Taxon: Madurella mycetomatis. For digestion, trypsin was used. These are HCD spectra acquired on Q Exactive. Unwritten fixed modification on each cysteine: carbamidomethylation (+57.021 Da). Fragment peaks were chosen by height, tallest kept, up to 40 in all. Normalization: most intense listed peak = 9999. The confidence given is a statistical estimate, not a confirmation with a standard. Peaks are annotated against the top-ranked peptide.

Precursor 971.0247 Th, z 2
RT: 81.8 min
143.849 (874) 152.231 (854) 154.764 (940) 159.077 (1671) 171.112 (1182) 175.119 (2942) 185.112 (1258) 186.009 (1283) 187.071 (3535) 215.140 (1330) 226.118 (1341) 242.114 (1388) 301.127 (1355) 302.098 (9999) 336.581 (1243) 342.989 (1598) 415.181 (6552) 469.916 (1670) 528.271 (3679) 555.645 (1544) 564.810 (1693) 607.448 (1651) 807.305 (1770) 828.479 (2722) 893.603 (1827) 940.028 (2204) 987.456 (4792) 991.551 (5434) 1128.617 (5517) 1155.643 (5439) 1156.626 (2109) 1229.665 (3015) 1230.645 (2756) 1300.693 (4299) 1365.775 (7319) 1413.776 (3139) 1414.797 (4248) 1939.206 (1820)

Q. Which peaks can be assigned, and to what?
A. b3 at 302.098, b4 at 415.181, y9 at 1128.617, y8 at 991.551, y11 at 1300.693, b5 at 528.271, b2 at 187.071, y12 at 1413.776, y10 at 1229.665, y1 at 175.119, y7 at 828.479, y9 2+ at 564.810, a2 at 159.077, internal HY at 301.127

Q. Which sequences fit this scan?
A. DADLLLATHYANELLLR (near certain, 99%)

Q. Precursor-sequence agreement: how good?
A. Calc. m/z 971.0256, error -1.0 ppm.

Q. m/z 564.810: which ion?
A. m/z 564.810, ion y9 2+, the last 9 residues (HYANELLLR), charge 2+.